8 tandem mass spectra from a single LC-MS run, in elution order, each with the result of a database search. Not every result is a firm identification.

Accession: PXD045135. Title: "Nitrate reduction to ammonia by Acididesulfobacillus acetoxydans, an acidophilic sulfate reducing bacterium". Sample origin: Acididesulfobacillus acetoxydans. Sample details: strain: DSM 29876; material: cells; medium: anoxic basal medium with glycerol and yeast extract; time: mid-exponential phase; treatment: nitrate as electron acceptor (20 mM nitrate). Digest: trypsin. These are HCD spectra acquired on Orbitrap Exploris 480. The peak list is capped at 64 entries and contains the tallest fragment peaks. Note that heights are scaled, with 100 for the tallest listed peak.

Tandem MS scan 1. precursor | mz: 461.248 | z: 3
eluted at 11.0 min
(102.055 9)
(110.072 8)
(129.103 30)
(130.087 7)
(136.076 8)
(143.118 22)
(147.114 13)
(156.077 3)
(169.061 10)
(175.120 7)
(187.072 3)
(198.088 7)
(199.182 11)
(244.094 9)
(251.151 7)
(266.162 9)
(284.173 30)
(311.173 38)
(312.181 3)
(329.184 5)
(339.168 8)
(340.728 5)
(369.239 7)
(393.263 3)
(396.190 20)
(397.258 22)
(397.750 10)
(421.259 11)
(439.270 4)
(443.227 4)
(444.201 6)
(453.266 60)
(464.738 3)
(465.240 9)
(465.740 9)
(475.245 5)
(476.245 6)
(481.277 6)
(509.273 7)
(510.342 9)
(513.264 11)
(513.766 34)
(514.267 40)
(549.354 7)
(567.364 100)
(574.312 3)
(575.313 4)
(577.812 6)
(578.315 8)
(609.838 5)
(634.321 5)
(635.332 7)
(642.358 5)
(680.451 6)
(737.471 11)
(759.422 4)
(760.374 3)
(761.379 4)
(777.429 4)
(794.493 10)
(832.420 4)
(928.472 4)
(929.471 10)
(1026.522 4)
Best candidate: YFRPAISDKER
Confidence: very likely
PTMs: none | Bond coverage: 4 of 10 | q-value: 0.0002 | Taxon: Acididesulfobacillus acetoxydans
Marked peaks: imm(E) at 102.06; imm(Y) at 136.08; b5 at 635.33; y1 at 175.12; y5 at 634.32; y10++ at 609.84

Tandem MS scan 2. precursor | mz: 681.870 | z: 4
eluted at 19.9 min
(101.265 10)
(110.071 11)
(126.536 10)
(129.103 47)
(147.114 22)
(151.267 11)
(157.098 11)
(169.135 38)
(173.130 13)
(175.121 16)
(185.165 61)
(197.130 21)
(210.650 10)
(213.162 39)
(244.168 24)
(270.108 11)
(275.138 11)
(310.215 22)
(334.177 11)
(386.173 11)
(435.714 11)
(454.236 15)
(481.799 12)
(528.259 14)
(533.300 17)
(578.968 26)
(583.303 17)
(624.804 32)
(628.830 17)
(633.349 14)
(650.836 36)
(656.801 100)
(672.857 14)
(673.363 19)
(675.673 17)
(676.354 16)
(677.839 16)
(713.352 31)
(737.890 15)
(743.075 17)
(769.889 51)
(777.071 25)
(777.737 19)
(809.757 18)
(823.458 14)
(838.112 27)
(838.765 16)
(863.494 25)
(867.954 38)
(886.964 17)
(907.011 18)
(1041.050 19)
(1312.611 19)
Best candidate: LVSPHGGKLTPVLLPESERADYM(+15.99)AK
Confidence: very likely
PTMs: oxidation on M23 | Bond coverage: 8 of 24 | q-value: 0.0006 | Taxon: Acididesulfobacillus acetoxydans
Marked peaks: y11++ at 656.80; a2 at 185.17; y13++ at 769.89; y1-H2O at 129.10; b2 at 213.16; y15++ at 867.95; y11-CH4SO++ at 624.80; y12++ at 713.35; y23+++ at 838.11; y15+++ at 578.97; int(PVL) at 310.22; y1 at 147.11; y11 at 1312.61; y23++++ at 628.83; y13-CH4SO++ at 737.89; y4 at 528.26; imm(H) at 110.07; y7++ at 435.71

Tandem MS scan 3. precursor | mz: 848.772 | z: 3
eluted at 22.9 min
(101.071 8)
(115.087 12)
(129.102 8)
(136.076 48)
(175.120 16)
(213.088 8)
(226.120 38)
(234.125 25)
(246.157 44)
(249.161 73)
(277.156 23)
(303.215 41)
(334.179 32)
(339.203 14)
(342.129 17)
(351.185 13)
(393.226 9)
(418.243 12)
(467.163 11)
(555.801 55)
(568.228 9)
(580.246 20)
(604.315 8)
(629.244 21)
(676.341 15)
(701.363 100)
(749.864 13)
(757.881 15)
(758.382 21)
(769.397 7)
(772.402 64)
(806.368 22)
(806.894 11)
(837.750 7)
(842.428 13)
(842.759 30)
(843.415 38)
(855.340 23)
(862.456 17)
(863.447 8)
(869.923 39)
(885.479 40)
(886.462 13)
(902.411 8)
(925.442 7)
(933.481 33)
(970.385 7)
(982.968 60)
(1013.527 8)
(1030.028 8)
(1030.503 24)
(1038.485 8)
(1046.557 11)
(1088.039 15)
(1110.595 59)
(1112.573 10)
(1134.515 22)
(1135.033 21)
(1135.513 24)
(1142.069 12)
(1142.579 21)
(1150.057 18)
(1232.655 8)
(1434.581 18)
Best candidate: NFPNREGSKPGEGQIASVALMDAR
Confidence: very likely
PTMs: none | Bond coverage: 9 of 23 | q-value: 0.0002 | Taxon: Acididesulfobacillus acetoxydans
Marked peaks: y2 at 246.16; y9 at 933.48; precursor-H2O+++ at 842.76; a2 at 234.13; b9 at 1030.50; y22++ M+1 at 1142.58; y7-NH3 at 758.38; b22++ at 1150.06; y8 at 862.46; y1 at 175.12; y6 at 676.34; y15++ at 757.88; b14++ at 749.86; y22++ at 1142.07; y10 at 1046.56; b8 at 902.41; imm(Q) at 101.07
Further peaks fit a co-eluting peptide: LYGMDPEPDETGEPQIAPADDKR [z=3] - b2 at 277.16; y2 at 303.22; y3 at 418.24; b5 at 580.25; y8 at 885.48; y10 at 1110.60

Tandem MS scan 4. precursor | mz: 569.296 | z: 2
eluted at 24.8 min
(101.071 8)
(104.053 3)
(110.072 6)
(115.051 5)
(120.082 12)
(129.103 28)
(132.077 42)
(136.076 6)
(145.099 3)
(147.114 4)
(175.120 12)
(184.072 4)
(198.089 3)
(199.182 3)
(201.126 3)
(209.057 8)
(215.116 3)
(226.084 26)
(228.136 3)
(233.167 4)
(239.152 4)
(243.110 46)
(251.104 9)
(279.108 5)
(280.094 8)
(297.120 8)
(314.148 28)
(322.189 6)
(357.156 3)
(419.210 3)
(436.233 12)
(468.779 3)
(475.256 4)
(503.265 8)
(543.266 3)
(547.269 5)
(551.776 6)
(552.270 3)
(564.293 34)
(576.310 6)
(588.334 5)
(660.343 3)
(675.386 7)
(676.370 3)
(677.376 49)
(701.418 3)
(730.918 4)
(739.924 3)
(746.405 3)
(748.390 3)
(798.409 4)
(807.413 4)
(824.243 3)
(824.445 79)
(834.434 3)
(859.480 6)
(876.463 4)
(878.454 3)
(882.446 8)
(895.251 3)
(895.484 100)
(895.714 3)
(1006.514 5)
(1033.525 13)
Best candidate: NQAFLQNFR
Confidence: near certain
PTMs: none | Bond coverage: 7 of 8 | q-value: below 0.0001 | Taxon: Acididesulfobacillus acetoxydans
Marked peaks: y7 at 895.48; y6 at 824.45; y5 at 677.38; b2 at 243.11; y4 at 564.29; b3 at 314.15; b2-NH3 at 226.08; y3 at 436.23; y1 at 175.12; imm(F) at 120.08; imm(Q) at 101.07; b3-NH3 at 297.12; int(FLQN) at 503.27; y2 at 322.19; y8-NH3 at 1006.51; y4-NH3 at 547.27; y6-NH3 at 807.41; y3-NH3 at 419.21; a2 at 215.12; y7-NH3 at 878.45

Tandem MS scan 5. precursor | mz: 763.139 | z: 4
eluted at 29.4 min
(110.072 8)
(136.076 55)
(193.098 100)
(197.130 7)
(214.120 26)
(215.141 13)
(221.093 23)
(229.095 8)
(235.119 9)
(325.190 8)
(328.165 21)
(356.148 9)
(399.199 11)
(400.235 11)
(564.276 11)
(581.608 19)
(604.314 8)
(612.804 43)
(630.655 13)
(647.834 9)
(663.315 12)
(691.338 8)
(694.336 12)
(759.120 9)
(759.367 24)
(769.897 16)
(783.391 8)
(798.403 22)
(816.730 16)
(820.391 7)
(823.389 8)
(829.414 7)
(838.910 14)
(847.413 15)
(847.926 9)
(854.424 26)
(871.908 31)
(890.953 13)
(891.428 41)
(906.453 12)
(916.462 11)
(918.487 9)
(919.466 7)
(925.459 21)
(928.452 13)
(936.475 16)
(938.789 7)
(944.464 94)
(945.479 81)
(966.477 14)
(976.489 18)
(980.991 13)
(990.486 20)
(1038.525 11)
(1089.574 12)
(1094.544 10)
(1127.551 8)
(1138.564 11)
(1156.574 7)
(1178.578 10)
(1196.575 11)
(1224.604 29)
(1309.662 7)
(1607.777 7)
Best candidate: ELIDAGHTVYGLGQGPFSLGTHADNVPQR
Confidence: very likely
PTMs: none | Bond coverage: 9 of 28 | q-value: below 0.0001 | Taxon: Acididesulfobacillus acetoxydans
Marked peaks: imm(Y) at 136.08; y15++ at 798.40; y14++ at 769.90; a2 at 215.14; y17++ at 890.95; b27+++ at 916.46; y3 at 400.24; b11-H2O at 1138.56; y10 at 1094.54; y12++ at 647.83; y11++ at 604.31; imm(H) at 110.07; b11 at 1156.57
Further peaks fit a co-eluting peptide: GYGGGVIGRYTDLPEEYPHVAEFHTMR [z=4] - b2 at 221.09; y5 at 691.34; y7 at 891.43; y8 at 990.49; y9 at 1127.55; b12 at 1196.58; y10 at 1224.60; b13 at 1309.66

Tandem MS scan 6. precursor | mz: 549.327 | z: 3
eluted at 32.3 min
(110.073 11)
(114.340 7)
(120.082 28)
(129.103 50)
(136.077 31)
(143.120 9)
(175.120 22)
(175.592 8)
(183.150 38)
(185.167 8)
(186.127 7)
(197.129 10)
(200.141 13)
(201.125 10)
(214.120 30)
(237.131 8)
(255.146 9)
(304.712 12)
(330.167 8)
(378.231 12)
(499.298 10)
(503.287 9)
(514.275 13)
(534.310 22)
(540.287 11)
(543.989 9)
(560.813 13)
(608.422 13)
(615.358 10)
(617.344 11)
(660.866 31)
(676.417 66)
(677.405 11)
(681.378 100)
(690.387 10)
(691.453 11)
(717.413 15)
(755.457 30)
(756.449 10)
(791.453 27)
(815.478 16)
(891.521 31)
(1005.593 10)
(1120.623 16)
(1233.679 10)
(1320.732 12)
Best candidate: KLPVLGM(+15.99)PIFYVPR
Confidence: very likely
PTMs: oxidation on M7 | Bond coverage: 6 of 13 | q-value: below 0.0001 | Taxon: Acididesulfobacillus acetoxydans
Marked peaks: y5 at 681.38; imm(Y) at 136.08; y7 at 891.52; b7 at 755.46; imm(F) at 120.08; y1 at 175.12; y4 at 534.31; int(PVLGM(+15.99)) at 514.28; b6 at 608.42; b6++ at 304.71; b7++ at 378.23; b7-CH4SO at 691.45; y2-NH3 at 255.15; y3++ at 186.13

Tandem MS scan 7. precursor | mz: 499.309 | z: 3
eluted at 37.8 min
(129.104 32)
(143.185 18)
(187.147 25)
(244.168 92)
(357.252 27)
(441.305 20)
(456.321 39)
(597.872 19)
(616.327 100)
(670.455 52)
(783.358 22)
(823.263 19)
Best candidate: KFWPGPLTLVLPK
Confidence: very likely
PTMs: none | Bond coverage: 5 of 12 | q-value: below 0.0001 | Taxon: Acididesulfobacillus acetoxydans
Marked peaks: b5 at 616.33; y2 at 244.17; y6 at 670.46; y4 at 456.32; y1-H2O at 129.10; y3 at 357.25

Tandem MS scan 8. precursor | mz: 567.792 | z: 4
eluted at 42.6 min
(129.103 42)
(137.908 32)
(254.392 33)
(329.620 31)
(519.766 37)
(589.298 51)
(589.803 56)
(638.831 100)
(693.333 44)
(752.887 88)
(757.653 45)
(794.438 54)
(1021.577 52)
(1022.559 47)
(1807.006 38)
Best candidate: MHPVDLADIVENLSHHERR
Confidence: toss-up
Marked peaks: y10++ at 638.83; y12++ at 752.89; y9++ M+1 at 589.80; y9++ at 589.30; b6 at 693.33